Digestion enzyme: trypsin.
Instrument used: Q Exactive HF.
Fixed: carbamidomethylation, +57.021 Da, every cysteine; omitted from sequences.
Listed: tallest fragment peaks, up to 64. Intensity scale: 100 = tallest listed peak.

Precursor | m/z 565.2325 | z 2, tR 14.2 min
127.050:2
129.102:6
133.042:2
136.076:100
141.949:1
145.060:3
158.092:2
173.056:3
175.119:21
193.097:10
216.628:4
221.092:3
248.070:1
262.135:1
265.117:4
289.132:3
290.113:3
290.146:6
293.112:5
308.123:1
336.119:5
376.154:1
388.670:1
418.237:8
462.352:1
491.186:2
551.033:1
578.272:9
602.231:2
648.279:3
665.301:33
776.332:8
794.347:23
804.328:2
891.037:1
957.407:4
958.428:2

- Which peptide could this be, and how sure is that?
  1. DGYESCKDR 99%

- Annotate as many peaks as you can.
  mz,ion
136.076,immonium Y
665.301,y(5)
794.347,y(6)
175.119,y(1)
193.097,int. GY-CO
578.272,y(4)
418.237,y(3)
776.332,y(6)-H2O
290.146,y(2)
336.119,b(3)
293.112,int. YE
265.117,int. YE-CO
957.407,y(7)
145.060,a(2)
221.092,int. GY
648.279,y(5)-NH3
289.132,int. CK
173.056,b(2)
158.092,y(1)-NH3
133.042,immonium C(cam)
248.070,int. SC
308.123,a(3)
388.670,y(6)-H2O(2+)

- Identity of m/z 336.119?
  The peak at m/z 336.119 is the ion b(3), which here means the first 3 residues (DGY), charge 1+.